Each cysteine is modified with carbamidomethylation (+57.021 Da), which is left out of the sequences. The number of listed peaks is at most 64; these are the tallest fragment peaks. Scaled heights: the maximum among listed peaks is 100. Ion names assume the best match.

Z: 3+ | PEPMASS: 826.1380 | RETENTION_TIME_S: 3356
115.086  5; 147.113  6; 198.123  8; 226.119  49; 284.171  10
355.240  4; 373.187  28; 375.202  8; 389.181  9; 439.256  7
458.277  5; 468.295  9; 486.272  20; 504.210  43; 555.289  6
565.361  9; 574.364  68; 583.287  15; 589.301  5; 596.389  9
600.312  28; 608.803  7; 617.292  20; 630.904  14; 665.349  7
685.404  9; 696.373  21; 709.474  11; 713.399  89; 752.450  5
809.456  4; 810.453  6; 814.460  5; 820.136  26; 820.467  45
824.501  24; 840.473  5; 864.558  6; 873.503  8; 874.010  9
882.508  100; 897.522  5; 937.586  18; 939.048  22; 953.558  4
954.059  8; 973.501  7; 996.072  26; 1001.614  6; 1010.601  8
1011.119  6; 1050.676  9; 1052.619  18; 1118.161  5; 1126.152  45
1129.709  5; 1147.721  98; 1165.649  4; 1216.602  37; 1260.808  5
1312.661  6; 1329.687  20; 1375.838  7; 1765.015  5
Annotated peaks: 147.11: y1, 198.12: a2, 226.12: b2, 284.17: y2, 355.24: y6++, 373.19: b3, 375.20: FLN internal, 389.18: PYQ internal, 439.26: DLPL internal, 458.28: a4, 468.30: y4, 486.27: b4, 504.21: PYQD internal, 565.36: y10-H2O++, 574.36: y10++, 583.29: b5-NH3, 596.39: y5, 600.31: b5, 617.29: PYQDL internal, 630.90: y11++, 685.40: a6, 696.37: b6-NH3, 709.47: y6, 713.40: b6, 752.45: y13++, 810.45: b7, 820.14: precursor-H2O+++, 820.47: precursor-NH3+++, 824.50: y7, 873.50: y15-H2O++, 874.01: y15-H2O++ M+1, 882.51: y15++, 937.59: y8, 939.05: y16++, 996.07: y17++, 1050.68: y9, 1052.62: y18++, 1126.15: y19++, 1129.71: y10-H2O, 1147.72: y10, 1165.65: b20++, 1216.60: b10, 1260.81: y11, 1312.66: b11-NH3, 1329.69: b11, 1375.84: y12
Best match: PQFLNLPYQDLPLLDIKALHK (0.99)
Formula: C118H186N28O30; Calculated mass: 2475.3890 Da; Matched intensity: 91%; Neutral mass: 2475.392 Da; Order not fixed by the main ion series: P1-Q2, A18-L19

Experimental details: Conditions of this sample: run type: standard. Dissociation method: HCD. These are synthetic peptides, not a digest.